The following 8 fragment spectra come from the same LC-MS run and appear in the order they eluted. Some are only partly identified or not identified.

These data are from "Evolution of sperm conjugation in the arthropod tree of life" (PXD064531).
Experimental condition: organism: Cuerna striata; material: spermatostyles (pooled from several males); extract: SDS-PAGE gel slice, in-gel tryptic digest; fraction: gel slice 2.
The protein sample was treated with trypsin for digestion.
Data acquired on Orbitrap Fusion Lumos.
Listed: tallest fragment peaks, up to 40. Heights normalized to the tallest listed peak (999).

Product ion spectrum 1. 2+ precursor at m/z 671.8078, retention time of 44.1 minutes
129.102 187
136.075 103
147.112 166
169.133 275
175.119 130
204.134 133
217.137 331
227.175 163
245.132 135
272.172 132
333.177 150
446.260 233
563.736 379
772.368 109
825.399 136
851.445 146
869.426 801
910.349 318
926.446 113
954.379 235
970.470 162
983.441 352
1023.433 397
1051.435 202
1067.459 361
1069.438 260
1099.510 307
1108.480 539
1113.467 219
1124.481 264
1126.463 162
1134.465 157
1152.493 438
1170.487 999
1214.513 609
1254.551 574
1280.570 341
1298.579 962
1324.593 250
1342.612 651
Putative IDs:
  QETPC[Carbamidomethyl]SESIYK via the M+1 peak (confidence 40%)
What each peak is: [(129.10, "y1-H2O"), (136.08, "Imm-Y"), (147.11, "y1"), (983.44, "y8"), (1067.46, "y9-NH3")]

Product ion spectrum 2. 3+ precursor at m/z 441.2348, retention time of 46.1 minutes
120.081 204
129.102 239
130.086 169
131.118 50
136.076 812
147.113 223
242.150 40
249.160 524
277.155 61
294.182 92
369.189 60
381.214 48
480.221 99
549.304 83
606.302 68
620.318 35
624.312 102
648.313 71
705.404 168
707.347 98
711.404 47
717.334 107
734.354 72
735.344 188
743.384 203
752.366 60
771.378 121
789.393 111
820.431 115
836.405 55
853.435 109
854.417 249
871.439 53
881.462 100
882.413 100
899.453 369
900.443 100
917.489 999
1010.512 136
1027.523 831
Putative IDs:
  YIQPDRPASFK (confidence 99%)
Mass error: -0.0 ppm
What each peak is: [(120.08, "Imm-F"), (129.10, "y1-H2O"), (130.09, "y1-NH3"), (136.08, "Imm-Y"), (147.11, "y1"), (242.15, "IQ internal"), (249.16, "a2"), (277.16, "b2"), (294.18, "y2"), (369.19, "PDR internal"), (381.21, "y3"), (549.30, "y5"), (624.31, "PDRPAS internal"), (705.40, "y6"), (820.43, "y7"), (917.49, "y8"), (1010.51, "b9-H2O")]

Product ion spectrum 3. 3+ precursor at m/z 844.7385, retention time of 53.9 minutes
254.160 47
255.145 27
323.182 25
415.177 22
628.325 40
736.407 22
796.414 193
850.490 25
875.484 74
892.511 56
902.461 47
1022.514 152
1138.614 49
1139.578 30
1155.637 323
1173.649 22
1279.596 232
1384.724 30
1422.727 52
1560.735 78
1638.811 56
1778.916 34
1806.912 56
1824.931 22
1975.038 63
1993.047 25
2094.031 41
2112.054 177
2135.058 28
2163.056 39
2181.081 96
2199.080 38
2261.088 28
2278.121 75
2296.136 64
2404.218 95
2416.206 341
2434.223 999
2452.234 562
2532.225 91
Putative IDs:
  RPSPVQARPPS[Phospho]PC[Carbamidomethyl]PEPAPVC[Carbamidomethyl]PR (confidence 90%)
Mass error: +0.4 ppm
What each peak is: [(254.16, "b2"), (255.15, "y2-NH3"), (323.18, "b3-H2O"), (415.18, "y3-NH3"), (628.33, "y5"), (736.41, "b7"), (796.41, "y7"), (875.48, "b8-NH3"), (892.51, "b8"), (1022.51, "y9"), (1139.58, "y21-H3PO4²⁺"), (1155.64, "b11-H3PO4"), (1279.60, "y11"), (1638.81, "b15-H3PO4"), (1806.91, "b17-H3PO4"), (2094.03, "y19-H3PO4"), (2163.06, "b20-H3PO4"), (2181.08, "y20-H3PO4"), (2278.12, "y21-H3PO4")]

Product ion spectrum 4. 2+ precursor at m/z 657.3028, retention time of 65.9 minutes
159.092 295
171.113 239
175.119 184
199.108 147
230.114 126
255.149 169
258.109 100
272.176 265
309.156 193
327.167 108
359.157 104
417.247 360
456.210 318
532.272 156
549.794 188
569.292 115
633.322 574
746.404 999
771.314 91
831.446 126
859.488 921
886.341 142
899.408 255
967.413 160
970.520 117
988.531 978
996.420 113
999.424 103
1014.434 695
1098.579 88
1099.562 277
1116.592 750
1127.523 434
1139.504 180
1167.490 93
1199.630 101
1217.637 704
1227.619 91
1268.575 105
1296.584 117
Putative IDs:
  WLDSTLNDAEK + a sodium ion in place of a proton (+21.982 Da) (site open) (confidence 90%)
What each peak is: [(159.09, "Imm-W"), (272.18, "a2"), (899.41, "y8"), (967.41, "b8"), (996.42, "y9-H2O"), (1014.43, "y9"), (1127.52, "y10"), (1139.50, "a10"), (1167.49, "b10")]

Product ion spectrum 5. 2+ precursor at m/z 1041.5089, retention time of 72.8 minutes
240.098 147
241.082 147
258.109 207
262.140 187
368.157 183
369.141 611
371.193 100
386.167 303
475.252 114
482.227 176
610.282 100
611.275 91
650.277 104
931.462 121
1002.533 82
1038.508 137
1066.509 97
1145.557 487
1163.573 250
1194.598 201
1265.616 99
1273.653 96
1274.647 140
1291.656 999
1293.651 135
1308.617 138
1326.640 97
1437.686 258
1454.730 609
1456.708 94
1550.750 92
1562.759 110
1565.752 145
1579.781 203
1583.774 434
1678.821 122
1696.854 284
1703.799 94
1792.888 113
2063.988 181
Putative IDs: unidentified

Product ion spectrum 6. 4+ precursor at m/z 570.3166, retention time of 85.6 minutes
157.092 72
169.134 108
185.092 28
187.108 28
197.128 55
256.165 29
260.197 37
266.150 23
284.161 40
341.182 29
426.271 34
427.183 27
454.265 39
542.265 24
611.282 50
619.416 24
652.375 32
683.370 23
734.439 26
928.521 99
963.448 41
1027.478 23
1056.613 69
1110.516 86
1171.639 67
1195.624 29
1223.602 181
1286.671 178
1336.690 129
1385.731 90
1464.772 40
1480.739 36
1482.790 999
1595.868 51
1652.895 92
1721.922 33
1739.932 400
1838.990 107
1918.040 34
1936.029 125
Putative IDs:
  GVVSPVSGLPVDDKH[Carbamidomethyl]DVFLLK (confidence 75%)
What each peak is: [(169.13, "PV-CO internal"), (185.09, "SP internal"), (187.11, "VS internal"), (197.13, "PV internal"), (256.17, "b3"), (260.20, "y2"), (266.15, "VSP-H2O internal"), (284.16, "VSP internal"), (341.18, "PVSG internal"), (427.18, "PVDD internal"), (454.27, "PVSGL internal"), (619.42, "y5"), (683.37, "b8"), (734.44, "y6"), (928.52, "y7"), (1056.61, "y8"), (1171.64, "y9"), (1286.67, "y10"), (1385.73, "y11"), (1464.77, "y12-H2O"), (1482.79, "y12"), (1595.87, "y13"), (1652.90, "y14"), (1721.92, "y15-H2O"), (1739.93, "y15"), (1838.99, "y16"), (1918.04, "y17-H2O"), (1936.03, "y17")]

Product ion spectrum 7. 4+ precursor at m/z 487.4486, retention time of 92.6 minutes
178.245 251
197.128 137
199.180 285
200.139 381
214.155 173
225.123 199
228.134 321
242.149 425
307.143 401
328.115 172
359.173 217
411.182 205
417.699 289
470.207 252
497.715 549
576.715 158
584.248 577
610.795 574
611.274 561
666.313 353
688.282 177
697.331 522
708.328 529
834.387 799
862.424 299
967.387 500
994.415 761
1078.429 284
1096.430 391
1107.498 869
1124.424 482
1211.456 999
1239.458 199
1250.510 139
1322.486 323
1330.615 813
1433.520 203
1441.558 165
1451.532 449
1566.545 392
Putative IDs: no peptide assigned

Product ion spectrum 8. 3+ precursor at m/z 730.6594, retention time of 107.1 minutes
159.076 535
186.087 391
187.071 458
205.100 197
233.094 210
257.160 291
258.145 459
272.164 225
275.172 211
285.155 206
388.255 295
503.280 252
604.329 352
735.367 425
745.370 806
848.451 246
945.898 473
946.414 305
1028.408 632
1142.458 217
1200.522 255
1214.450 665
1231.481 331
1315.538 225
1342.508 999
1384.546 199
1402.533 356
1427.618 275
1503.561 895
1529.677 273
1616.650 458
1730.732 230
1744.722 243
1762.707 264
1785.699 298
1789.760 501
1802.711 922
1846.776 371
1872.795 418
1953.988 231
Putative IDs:
  DAITMETLDADQIMTDIQK plus a calcium ion in place of two protons (+37.947 Da), site not determined (confidence 90%)
What each peak is: [(159.08, "a2"), (187.07, "b2"), (205.10, "TM-CO internal"), (233.09, "TM internal"), (257.16, "y2-H2O"), (258.15, "y2-NH3"), (275.17, "y2"), (388.26, "y3"), (503.28, "y4"), (604.33, "y5"), (735.37, "y6"), (848.45, "y7"), (945.90, "y16²⁺"), (1214.45, "b11"), (1315.54, "y11"), (1342.51, "b12"), (1529.68, "y13"), (1789.76, "y15"), (1802.71, "b16"), (1872.80, "y16-H2O")]